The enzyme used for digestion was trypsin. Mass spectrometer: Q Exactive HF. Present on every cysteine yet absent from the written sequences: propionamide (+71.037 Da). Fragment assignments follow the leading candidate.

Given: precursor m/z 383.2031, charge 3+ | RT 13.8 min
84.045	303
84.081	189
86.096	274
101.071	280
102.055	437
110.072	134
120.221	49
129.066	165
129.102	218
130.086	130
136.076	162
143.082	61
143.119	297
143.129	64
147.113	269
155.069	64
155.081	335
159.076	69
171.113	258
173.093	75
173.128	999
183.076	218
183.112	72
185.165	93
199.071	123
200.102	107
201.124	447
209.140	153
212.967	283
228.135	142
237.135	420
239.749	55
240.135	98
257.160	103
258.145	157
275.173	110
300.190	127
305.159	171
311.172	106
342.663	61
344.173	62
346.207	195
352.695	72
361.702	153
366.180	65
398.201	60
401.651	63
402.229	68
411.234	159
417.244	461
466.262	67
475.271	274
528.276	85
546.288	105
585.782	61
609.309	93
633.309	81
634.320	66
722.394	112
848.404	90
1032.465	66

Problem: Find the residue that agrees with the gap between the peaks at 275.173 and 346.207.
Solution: Observed 71.034, residue mass 71.037, matched to alanine (A).

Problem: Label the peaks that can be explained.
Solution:
ion	m/z
y1 +K	147.113
y2 +Q	275.173
y3 +A	346.207
y4 +A	417.244
y5 +E	546.288
y6 +S	633.309
y9 +AGS	848.404
b2 +TV	201.124
b3 +V	300.190
y1-H2O	129.102
y1-NH3	130.086
y2-H2O	257.160
y2-NH3	258.145
y5-H2O	528.276
b2-H2O	183.112
a2	173.128
internal VAG	228.135
immonium E-H2O	84.045
immonium K-NH3	84.081
immonium Q	101.071
immonium E	102.055

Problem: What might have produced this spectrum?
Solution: TVVAGSSEAAQK
ID confidence: almost certain, 99%
Not ruled out: -

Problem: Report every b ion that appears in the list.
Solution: b2 and b3.

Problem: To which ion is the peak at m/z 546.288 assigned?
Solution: m/z 546.288: y5, the last 5 residues (EAAQK), charge 1+.

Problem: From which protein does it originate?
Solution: Putative hydrolase DDAH2 (DDAH2, Q3SX44), residues 183 to 194.